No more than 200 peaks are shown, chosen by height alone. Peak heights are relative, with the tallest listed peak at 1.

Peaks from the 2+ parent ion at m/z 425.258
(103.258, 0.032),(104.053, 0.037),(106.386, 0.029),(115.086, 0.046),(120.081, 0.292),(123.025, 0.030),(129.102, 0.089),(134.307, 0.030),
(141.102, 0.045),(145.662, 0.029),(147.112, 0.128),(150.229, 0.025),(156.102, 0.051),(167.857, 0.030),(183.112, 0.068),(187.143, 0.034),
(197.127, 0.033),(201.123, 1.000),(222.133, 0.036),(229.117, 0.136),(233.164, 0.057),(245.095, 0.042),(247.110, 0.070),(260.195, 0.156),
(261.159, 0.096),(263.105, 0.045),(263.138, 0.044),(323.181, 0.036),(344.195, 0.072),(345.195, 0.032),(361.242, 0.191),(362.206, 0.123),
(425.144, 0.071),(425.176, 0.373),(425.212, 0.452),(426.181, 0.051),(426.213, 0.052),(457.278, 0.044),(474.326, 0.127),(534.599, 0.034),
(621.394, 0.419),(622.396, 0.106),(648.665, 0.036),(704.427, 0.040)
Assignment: DLFLTLK
Chance of being right: 98%
Mods: none
Formula: C41H68N8O11
Monoisotopic mass: 848.5008 Da
Bond coverage: 5 of 6
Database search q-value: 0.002
Measured neutral mass: 848.501 Da
Order not shown by the fragments: D1-L2
Matched peaks: 120.08 [F immonium] | 129.10 [y1-H2O] | 147.11 [y1] | 201.12 [a2] | 229.12 [b2] | 233.16 [int. LF-CO] | 260.20 [y2] | 261.16 [int. LF] | 344.20 [int. FLT-H2O] | 345.20 [int. FLT-H2O M+1] | 361.24 [y3] | 362.21 [int. FLT] | 474.33 [y4] | 621.39 [y5] | 622.40 [y5 M+1]

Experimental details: Organism: Actinia fragacea. The sample: extract: SDT buffer protein extract, trypsin digest. Proteins were cut into peptides with trypsin. The instrument in this experiment was Q Exactive HF.